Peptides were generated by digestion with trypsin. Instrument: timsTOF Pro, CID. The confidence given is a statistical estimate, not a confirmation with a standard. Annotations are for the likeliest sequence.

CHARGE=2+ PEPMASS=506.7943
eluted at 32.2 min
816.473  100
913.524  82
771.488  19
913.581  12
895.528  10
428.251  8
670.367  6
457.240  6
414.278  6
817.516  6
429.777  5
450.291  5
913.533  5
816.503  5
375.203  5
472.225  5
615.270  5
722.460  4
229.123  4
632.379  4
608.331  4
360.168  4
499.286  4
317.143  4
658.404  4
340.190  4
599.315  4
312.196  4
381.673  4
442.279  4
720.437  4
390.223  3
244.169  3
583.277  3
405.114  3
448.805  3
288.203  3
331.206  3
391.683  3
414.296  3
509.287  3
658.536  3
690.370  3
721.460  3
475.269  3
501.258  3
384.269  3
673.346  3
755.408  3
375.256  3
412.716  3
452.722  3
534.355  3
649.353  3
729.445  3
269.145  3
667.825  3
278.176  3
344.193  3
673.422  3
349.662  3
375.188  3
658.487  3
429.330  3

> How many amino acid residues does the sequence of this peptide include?
Residue count: 10.

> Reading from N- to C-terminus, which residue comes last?
K, lysine.

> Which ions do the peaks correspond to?
244.169: y2 +PK; 414.278: y4 +LG; 632.379: y6 +AF; 816.473: y8 +PS; 913.524: y9 +P; 599.315: b6; 895.528: y9-H2O

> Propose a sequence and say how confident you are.
1) VPPSAFLGPK (prob. 95%)

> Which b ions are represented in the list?
b6.

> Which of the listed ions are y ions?
y2, y4, y6, y8 and y9.